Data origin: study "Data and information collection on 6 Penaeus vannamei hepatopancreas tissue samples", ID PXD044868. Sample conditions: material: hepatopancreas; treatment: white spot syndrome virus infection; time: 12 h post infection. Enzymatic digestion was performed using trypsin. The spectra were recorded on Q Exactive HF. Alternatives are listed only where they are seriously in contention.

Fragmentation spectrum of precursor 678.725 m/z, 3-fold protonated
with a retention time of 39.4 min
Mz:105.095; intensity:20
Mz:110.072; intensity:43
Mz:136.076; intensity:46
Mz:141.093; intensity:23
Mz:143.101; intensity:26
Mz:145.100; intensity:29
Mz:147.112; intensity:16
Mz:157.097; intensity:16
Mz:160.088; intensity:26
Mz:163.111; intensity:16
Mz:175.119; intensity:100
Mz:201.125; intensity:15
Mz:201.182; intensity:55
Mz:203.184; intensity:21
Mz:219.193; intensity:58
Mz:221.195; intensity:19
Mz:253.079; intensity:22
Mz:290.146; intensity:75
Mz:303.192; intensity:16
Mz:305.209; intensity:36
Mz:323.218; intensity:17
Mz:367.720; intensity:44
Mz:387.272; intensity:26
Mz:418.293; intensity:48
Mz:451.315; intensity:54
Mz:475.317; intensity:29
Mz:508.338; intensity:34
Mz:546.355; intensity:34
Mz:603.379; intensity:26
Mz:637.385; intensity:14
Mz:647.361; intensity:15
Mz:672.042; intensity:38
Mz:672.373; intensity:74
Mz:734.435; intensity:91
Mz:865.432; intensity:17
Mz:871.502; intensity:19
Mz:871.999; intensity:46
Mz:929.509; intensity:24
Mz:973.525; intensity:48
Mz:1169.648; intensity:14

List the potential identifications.
(+304.21)-GIAGPSADITLPEGK(+304.21)
Conf.: secure

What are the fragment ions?
- y4, 734.435
- y1, 451.315
- b8, 973.525
- y4++, 367.720
- y2, 508.338
- b3, 546.355
- b2, 475.317
- b4, 603.379
- y3, 637.385
- b10-H2O, 1169.648

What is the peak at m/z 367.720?
Peak m/z 367.720 -> y4++: the last 4 residues (PEGK), charge 2+.

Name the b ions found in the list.
b2, b3, b4 and b8.